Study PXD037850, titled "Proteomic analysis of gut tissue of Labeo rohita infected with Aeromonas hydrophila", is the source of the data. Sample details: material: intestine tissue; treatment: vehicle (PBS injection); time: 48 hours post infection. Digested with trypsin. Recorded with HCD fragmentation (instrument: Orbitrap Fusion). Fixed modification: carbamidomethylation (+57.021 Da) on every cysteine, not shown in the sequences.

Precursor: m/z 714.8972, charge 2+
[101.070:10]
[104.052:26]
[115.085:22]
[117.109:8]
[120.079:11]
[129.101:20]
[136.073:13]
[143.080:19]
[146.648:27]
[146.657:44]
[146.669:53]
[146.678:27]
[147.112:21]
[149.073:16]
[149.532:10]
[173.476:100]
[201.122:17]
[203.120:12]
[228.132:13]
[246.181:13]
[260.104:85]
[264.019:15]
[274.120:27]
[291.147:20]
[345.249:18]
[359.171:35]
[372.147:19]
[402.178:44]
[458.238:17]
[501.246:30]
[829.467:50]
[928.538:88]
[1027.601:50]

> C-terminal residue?
The residue is lysine (K).

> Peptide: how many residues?
13 amino acid residues.

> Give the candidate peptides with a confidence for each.
* [Carbamyl]-VMQVVNADAIVVK - fairly high, 85%

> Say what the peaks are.
imm Q 101.070; imm M 104.052; a_1 115.085; y_1-H2O 129.101; b_1 143.080; y_1 147.112; internal QV 228.132; y_2 246.181; internal MQ 260.104; b_2 274.120; y_3 345.249; internal MQV 359.171; internal NADA 372.147; b_3 402.178; internal MQVV 458.238; b_4 501.246; y_8 829.467; y_9 928.538; y_10 1027.601

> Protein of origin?
TNase-like domain-containing protein (ROHU_026652, A0A498MKL8), residues 339 to 351; the same sequence is also encoded elsewhere (other genes: 1).

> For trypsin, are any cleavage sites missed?
No, none.

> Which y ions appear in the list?
y1, y2, y3, y8, y9 and y10.

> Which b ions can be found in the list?
b1, b2, b3 and b4.